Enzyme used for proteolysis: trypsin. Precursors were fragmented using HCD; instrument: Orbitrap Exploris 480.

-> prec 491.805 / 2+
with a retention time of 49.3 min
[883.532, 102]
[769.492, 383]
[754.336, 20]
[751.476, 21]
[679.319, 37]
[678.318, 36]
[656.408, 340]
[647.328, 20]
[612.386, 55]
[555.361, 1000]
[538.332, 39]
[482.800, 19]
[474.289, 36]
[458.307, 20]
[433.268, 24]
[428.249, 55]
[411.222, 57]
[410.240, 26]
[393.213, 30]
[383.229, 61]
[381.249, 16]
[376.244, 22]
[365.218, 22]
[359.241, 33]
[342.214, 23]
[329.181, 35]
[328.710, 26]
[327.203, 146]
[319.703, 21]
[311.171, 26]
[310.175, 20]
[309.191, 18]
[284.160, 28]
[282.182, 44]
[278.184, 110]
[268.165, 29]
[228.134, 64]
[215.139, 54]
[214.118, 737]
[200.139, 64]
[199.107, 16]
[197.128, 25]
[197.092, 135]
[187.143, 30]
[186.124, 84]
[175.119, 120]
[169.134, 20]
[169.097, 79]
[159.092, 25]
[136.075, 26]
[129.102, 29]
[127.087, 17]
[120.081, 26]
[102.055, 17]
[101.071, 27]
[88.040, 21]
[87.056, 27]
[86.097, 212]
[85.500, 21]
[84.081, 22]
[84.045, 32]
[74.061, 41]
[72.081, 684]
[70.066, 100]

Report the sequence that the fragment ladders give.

The precursor sits at m/z 491.805 with charge 2+, so the neutral mass is 981.595 Da.

y series, read from the C-terminus, starting from water plus a proton (19.018):
y1 175.119: +156.101 = R
y3 359.241: +184.122 = a gap that fits A + L/I (order open)
y4 458.307: +99.066 = V
y5 555.361: +97.054 = P
y6 656.408: +101.047 = T
y7 769.492: +113.084 = L/I
y8 883.532: +114.040 = N
What remains between the final y ion and the whole peptide (MH+)? 99.07 = V

Reading from the N-terminal end, the b series starts at a proton (1.007):
b2 214.118: +213.111 = a gap that fits G + R, or N + V (order open)
b3 327.203: +113.085 = L/I
b4 428.249: +101.046 = T

Putting the steps together: VNLTPV<184.122>R. This is not a full sequence. I and L are not distinguished.

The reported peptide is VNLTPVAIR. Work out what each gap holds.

184.122 Da is AI, whose residues add up to 184.121.
The whole peptide comes to 981.597 Da, against 981.595 measured.

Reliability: 0.99
Identified fragments:
* 175.119 = y1
* 359.241 = y3
* 458.307 = y4
* 555.361 = y5
* 278.184 = y5^2+
* 656.408 = y6
* 328.710 = y6^2+
* 769.492 = y7
* 883.532 = y8
* 214.118 = b2
* 327.203 = b3
* 428.249 = b4
* 342.214 = y3-NH3
* 538.332 = y5-NH3
* 319.703 = y6-H2O^2+
* 751.476 = y7-H2O
* 376.244 = y7-H2O^2+
* 433.268 = y8-H2O^2+
* 197.092 = b2-NH3
* 309.191 = b3-H2O
* 310.175 = b3-NH3
* 410.240 = b4-H2O
* 411.222 = b4-NH3
* 186.124 = a2
* 482.800 = p-H2O^2+
* 169.134 = PV-CO internal
* 187.143 = LT-CO internal
* 197.128 = PV internal
* 199.107 = TP internal
* 200.139 = NL-CO internal
* 215.139 = LT internal
* 228.134 = NL internal
* 268.165 = PVA internal
* 311.171 = NLT-H2O internal
* 329.181 = NLT internal
* 381.249 = PVAI internal
* 70.066 = imm P
* 72.081 = imm V
* 74.061 = imm T
* 86.097 = imm L/I
* 87.056 = imm N